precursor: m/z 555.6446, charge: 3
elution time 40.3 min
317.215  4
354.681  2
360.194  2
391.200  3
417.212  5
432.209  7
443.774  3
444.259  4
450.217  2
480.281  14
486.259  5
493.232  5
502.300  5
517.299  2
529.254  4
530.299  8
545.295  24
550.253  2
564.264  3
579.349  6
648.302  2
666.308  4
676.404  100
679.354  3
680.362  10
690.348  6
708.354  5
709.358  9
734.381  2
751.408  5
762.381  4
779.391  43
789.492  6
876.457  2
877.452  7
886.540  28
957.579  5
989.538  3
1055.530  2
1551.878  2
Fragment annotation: [(317.22, "y3+"), (354.68, "b6++"), (360.19, "int PVY"), (417.21, "int PVYG"), (432.21, "b4+"), (443.77, "y8++"), (480.28, "y4+"), (486.26, "b9-H2O++"), (493.23, "int TDIY"), (517.30, "a5+"), (530.30, "int PVYGL"), (545.30, "b5+"), (579.35, "y5+"), (676.40, "y6+"), (680.36, "a6+"), (690.35, "b6-H2O+"), (708.35, "b6+"), (751.41, "b14-NH3++"), (779.39, "b7+"), (789.49, "y7+"), (876.46, "b8+"), (886.54, "y8+"), (957.58, "y9+"), (989.54, "b9+")]
Interpretation: SKTDIYAPIPVYGLK
ID confidence: 99%
Mods: none; Chemical formula: C79H125N17O22; Monoisotopic mass: 1663.9185 Da; Precursor mass error: -3.9 ppm; Intensity explained: 83%; Bonds covered: 9 of 14; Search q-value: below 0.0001; Taxon: Flavobacterium johnsoniae; Observed mass: 1663.912 Da; Stretches of unproven order: S1-D4, G13-K15

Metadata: The sample material stems from Flavobacterium johnsoniae. The sample was digested using trypsin. Tandem mass spectra were obtained on timsTOF Pro.